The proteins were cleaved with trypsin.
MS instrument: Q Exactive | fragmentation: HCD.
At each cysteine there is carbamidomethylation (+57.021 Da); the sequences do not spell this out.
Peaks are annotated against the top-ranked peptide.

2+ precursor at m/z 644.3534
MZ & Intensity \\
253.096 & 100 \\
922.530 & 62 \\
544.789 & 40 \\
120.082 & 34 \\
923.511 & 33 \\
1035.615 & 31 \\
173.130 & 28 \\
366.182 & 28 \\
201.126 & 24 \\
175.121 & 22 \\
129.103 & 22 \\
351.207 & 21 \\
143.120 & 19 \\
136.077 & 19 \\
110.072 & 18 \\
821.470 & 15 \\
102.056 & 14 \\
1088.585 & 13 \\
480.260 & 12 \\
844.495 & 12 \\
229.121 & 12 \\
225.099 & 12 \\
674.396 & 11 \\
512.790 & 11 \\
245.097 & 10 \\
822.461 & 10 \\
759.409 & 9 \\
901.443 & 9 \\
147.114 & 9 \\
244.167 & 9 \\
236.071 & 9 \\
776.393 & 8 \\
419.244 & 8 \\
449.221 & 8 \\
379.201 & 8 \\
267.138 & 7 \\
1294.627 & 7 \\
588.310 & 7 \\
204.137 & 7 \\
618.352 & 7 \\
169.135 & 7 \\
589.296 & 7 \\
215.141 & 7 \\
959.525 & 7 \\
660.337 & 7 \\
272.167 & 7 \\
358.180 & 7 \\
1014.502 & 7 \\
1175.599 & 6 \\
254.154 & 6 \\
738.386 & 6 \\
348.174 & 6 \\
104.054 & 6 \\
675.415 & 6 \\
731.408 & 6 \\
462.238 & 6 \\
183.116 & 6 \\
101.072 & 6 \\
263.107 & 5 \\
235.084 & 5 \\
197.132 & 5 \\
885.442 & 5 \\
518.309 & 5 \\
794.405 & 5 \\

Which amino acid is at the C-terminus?
Arginine (R).

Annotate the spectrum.
175.121 → y1 +R
922.530 → y8
1035.615 → y9 +I
518.309 → y9 2+
253.096 → b2 +DH
366.182 → b3 +I
235.084 → b2-H2O
348.174 → b3-H2O
449.221 → b4-H2O
225.099 → a2
104.054 → imm(M)
110.072 → imm(H)
120.082 → imm(F)

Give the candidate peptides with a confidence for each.
- DHITFAMLLAR - 0.90

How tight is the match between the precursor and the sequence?
The m/z calculates to 644.3475, so the error is +9.1 ppm.

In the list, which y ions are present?
y1, y8 and y9.

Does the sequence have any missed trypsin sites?
Zero.